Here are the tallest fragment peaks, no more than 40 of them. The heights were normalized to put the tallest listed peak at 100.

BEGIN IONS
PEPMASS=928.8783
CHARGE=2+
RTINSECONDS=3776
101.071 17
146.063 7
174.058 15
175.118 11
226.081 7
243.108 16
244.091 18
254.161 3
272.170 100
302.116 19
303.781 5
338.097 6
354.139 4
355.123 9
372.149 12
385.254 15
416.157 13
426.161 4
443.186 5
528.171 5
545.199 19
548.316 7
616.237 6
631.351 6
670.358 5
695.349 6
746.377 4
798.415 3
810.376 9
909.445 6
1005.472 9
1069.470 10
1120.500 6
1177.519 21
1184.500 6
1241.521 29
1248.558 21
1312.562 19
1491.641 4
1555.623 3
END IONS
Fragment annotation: 101.07 = imm. Q, 146.06 = a1, 174.06 = b1, 175.12 = y1, 226.08 = internal NE-H2O, 243.11 = internal QN, 244.09 = internal NE, 254.16 = y2-H2O, 272.17 = y2, 302.12 = b2, 354.14 = internal QNE-H2O, 372.15 = internal QNE, 385.25 = y3, 416.16 = b3, 443.19 = internal QNEA, 528.17 = b4-NH3, 545.20 = b4, 548.32 = y4, 616.24 = b5, 631.35 = y5-CH4SO, 695.35 = y5, 746.38 = y6-CH4SO, 810.38 = y6, 909.45 = y7, 1005.47 = y8-CH4SO, 1069.47 = y8, 1120.50 = y9-CH4SO, 1177.52 = y10-CH4SO, 1184.50 = y9, 1241.52 = y10, 1248.56 = y11-CH4SO, 1312.56 = y11, 1491.64 = y13-CH4SO
Peptide matches:
- [+42.0106]-MQNEAGDC[+57.0215]VDM[+15.9949]YIPR, near certain
Formula: C75H117N21O28S3 | Calculated mass: 1855.7539 Da | Error: -6.4 ppm | Cleavages seen: 14 of 14

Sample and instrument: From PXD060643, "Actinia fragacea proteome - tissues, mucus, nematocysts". organism=Actinia fragacea. Recorded for this sample: extract: SDT buffer protein extract, trypsin digest. Digestion of the proteins employed trypsin. Setup: Q Exactive HF, HCD.